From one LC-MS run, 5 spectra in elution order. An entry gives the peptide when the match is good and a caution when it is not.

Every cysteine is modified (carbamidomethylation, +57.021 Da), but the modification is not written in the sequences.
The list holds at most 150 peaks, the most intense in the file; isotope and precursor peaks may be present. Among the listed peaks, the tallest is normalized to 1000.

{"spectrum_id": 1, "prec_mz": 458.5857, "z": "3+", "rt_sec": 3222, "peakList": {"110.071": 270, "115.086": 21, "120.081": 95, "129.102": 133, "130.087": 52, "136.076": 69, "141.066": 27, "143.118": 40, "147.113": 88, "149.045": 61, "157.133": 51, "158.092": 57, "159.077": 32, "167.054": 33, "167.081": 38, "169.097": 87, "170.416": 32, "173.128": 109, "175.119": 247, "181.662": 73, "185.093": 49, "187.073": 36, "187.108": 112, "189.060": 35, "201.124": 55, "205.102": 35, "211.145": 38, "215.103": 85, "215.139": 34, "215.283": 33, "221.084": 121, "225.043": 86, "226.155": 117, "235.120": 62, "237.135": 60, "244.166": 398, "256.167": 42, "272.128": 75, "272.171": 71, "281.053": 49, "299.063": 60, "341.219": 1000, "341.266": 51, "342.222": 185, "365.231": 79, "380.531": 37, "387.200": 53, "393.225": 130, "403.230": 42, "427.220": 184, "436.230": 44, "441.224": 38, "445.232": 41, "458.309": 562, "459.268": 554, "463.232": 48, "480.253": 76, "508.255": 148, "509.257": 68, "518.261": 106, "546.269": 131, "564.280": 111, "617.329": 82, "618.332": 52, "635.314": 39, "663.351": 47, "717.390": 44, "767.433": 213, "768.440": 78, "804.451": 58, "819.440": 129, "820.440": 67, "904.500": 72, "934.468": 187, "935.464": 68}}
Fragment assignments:
110.07  H immonium
129.10  y1-H2O
130.09  y1-NH3
147.11  y1
187.11  a2
215.10  b2
226.16  y2-H2O
244.17  y2
256.17  internal GVV
272.13  b3
341.22  y3
342.22  y3+i
393.23  internal GVVH
427.22  internal PLTD
767.43  y7
768.44  y7+i
904.50  y8
Proposed sequence: VDGVVHPLTDPPK
Probability correct: 0.90
Monoisotopic mass: 1372.7351 Da; Bonds covered: 7 of 12; Measured neutral mass: 1372.735 Da

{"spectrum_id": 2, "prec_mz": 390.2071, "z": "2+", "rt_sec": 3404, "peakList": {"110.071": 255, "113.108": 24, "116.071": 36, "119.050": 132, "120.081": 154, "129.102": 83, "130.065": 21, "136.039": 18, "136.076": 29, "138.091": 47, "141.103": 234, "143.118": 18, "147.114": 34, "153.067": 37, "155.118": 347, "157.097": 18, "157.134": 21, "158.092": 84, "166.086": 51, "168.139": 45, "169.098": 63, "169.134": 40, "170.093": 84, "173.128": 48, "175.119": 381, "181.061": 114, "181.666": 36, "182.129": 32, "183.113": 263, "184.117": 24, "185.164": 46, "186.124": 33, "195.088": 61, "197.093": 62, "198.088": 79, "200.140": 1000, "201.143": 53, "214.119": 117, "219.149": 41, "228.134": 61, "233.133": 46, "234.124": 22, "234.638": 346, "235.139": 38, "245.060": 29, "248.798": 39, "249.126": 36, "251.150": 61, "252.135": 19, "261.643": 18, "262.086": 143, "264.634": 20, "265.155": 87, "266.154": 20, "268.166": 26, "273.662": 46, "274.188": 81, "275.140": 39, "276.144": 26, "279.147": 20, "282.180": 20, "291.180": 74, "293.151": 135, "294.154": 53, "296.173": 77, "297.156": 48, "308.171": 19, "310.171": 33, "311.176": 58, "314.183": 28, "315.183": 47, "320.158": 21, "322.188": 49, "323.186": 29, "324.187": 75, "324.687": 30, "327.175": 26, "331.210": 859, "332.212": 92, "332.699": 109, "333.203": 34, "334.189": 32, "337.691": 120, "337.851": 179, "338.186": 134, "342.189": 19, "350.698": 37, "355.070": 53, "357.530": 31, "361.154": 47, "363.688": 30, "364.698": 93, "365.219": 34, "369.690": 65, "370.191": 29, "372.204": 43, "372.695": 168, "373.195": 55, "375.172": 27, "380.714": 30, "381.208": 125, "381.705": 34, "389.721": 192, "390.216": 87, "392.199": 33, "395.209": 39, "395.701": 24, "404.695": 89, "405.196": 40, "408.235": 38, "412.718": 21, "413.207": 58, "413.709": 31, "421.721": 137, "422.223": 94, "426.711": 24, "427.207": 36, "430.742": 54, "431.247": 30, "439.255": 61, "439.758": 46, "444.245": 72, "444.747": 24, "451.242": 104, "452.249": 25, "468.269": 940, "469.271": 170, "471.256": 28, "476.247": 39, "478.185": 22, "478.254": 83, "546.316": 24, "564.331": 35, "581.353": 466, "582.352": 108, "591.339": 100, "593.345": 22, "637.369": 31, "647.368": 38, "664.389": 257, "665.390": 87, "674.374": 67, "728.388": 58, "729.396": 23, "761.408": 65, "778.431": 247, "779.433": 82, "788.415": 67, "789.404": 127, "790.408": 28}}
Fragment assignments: nothing assigned
Proposed sequence: unidentified
Measured neutral mass: 778.400 Da

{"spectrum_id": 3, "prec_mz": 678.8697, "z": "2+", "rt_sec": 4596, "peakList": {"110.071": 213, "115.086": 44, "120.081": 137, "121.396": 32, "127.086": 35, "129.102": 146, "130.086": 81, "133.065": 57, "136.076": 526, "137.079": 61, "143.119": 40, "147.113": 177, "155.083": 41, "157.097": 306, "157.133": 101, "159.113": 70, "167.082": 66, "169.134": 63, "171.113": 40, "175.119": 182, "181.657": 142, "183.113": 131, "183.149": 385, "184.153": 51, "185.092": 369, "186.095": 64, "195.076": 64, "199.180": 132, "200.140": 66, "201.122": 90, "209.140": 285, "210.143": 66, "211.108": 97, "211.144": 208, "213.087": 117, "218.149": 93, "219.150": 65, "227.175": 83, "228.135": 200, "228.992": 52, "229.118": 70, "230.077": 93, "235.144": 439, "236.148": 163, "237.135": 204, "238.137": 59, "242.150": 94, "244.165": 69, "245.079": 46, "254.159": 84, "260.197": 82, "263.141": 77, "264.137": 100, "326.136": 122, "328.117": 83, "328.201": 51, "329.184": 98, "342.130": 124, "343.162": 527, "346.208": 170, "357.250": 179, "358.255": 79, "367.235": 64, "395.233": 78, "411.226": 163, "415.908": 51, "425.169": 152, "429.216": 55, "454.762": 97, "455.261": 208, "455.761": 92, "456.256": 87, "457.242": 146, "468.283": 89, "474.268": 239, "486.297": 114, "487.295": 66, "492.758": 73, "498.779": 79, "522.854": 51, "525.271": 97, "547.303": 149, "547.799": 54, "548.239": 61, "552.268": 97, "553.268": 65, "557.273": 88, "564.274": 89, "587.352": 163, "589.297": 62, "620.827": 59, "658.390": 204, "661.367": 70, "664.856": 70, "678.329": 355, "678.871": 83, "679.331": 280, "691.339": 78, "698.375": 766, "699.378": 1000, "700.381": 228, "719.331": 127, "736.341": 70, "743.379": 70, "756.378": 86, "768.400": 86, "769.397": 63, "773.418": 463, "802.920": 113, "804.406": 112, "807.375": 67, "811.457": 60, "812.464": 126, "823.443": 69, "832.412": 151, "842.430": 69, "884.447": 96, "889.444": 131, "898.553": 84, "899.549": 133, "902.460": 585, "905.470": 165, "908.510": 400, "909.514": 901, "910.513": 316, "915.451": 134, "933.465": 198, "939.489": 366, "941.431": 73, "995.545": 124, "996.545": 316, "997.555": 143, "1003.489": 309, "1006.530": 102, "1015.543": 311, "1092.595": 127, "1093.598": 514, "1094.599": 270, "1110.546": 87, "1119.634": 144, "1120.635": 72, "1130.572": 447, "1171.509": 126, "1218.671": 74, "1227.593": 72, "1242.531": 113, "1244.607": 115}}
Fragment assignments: nothing assigned
Proposed sequence: no peptide assigned
Measured neutral mass: 1355.725 Da
A peptide near this m/z would explain some peaks: LNDLEDALQQAK (2+, m/z 679.35): y1 147.11, y2 218.15, b2 228.14, b3 343.16, y3 346.21, y4 474.27, y5 587.35, y6 658.39, y7 773.42, y8 902.46, y9 1015.54, y10 1130.57, y11 1244.61

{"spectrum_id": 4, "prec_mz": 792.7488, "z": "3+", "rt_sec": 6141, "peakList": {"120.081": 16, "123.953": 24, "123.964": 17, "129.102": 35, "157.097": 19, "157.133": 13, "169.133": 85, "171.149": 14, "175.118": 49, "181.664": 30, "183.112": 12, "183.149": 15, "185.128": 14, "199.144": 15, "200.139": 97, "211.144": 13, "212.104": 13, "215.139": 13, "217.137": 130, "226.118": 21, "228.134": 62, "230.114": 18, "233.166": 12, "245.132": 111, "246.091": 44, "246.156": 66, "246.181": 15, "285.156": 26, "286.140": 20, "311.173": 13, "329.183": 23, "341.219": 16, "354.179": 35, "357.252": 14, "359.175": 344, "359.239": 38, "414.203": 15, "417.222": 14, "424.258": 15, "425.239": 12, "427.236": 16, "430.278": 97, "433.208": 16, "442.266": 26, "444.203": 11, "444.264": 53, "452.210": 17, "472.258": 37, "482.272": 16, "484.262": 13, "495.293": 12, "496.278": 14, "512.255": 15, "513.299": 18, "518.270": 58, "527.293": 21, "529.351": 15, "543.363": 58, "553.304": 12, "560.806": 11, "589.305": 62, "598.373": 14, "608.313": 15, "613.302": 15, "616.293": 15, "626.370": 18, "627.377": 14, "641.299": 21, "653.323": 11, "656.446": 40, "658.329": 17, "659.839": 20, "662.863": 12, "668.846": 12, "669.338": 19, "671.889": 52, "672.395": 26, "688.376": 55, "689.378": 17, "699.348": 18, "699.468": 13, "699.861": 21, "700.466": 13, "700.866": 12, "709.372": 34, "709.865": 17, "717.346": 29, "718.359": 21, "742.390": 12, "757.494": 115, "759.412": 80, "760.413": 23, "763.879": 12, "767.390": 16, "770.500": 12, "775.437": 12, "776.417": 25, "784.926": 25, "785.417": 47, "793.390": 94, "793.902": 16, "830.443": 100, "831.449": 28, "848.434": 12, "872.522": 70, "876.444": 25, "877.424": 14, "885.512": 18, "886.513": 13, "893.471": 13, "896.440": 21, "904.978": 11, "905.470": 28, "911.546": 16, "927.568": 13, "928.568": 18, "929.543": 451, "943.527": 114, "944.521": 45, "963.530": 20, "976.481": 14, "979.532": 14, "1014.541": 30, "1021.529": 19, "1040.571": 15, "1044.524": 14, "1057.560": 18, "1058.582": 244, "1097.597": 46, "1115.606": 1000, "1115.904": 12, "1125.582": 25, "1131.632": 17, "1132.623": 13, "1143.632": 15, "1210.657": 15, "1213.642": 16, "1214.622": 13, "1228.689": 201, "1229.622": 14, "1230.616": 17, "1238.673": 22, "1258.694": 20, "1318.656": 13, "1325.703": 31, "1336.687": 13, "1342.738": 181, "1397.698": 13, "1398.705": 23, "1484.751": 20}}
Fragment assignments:
171.15  a2
175.12  y1
199.14  b2
359.24  y3
430.28  y4
529.35  y5
598.37  a6
626.37  b6
627.38  b6+i
699.35  y15(2+)
885.51  y9
886.51  y9+i
979.53  b9
1057.56  y11
1058.58  b10-H2O
1229.62  y13
1230.62  y13+i
1397.70  y15
Proposed sequence: VVLAGWPQQPAGDGDDAGLVAALR
Probability correct: 0.90
Monoisotopic mass: 2375.2234 Da; Bonds covered: 10 of 23; Measured neutral mass: 2375.225 Da

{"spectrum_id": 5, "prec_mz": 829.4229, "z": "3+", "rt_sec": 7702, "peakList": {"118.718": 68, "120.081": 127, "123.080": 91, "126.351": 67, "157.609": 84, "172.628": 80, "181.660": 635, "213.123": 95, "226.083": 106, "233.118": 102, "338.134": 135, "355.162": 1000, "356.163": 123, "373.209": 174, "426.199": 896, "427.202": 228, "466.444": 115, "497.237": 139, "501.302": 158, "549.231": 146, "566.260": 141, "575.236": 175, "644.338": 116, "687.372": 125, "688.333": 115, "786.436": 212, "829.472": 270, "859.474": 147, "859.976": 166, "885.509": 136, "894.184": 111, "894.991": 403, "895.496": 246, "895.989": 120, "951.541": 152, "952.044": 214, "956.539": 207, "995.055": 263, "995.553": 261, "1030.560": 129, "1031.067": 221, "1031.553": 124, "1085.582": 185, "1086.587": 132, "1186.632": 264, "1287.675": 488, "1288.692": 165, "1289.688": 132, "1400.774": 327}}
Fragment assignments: nothing assigned
Proposed sequence: not identified
Measured neutral mass: 2485.247 Da

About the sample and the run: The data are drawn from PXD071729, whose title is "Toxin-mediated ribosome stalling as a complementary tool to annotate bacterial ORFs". Sample organism: Mycobacterium tuberculosis H37Rv. Enzymatic digestion was performed using trypsin. The experiment used Orbitrap Eclipse as its mass spectrometer.